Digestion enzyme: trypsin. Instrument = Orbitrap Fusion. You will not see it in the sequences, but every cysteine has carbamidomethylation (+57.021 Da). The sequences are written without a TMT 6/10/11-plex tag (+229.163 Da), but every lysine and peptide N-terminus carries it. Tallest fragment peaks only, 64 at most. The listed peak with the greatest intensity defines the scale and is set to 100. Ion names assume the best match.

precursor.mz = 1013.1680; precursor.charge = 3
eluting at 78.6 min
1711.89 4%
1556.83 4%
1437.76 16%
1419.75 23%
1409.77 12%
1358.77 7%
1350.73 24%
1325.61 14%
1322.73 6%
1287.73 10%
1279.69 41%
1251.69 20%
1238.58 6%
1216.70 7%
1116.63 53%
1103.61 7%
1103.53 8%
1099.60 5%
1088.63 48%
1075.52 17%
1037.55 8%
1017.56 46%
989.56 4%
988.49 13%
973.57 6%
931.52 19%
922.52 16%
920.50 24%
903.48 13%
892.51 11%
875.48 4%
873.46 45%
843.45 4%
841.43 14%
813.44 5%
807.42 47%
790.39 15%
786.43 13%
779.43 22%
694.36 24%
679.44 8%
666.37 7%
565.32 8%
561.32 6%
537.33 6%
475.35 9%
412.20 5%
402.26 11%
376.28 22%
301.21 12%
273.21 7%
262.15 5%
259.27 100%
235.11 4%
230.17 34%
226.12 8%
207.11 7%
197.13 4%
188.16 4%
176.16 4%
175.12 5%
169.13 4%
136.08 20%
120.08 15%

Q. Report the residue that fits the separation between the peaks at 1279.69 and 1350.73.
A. A residue mass of 71.04, that of alanine (A), matches the observed gap of 71.04.

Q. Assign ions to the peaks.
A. 120.08 [F immonium] | 136.08 [Y immonium] | 169.13 [internal PV-28] | 175.12 [y1] | 197.13 [internal PV] | 207.11 [internal YA-28] | 226.12 [internal PQ] | 230.17 [tag ion] | 235.11 [internal YA] | 262.15 [y2] | 412.20 [internal PQW] | 561.32 [y4] | 779.43 [a4] | 786.43 [y6] | 790.39 [b4-17] | 807.42 [b4] | 873.46 [y7] | 892.51 [a5] | 903.48 [b5-17] | 920.50 [b5] | 988.49 [y8] | 989.56 [a6] | 1017.56 [b6] | 1075.52 [y9] | 1088.63 [a7] | 1099.60 [b7-17] | 1116.63 [b7] | 1238.58 [y10] | 1251.69 [a8] | 1279.69 [b8] | 1322.73 [a9] | 1325.61 [y11] | 1350.73 [b9] | 1409.77 [a10] | 1419.75 [b10-18] | 1437.76 [b10]

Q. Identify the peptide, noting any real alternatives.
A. YREEIPVYASFQSYSDSPQWISR
Confidence: secure, 99%

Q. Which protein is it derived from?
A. Putative isomerase YitF (yitF, O06741), residues 117 to 139.

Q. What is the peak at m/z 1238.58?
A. m/z 1238.58 = y10; the last 10 residues (YSDSPQWISR), charge 1+.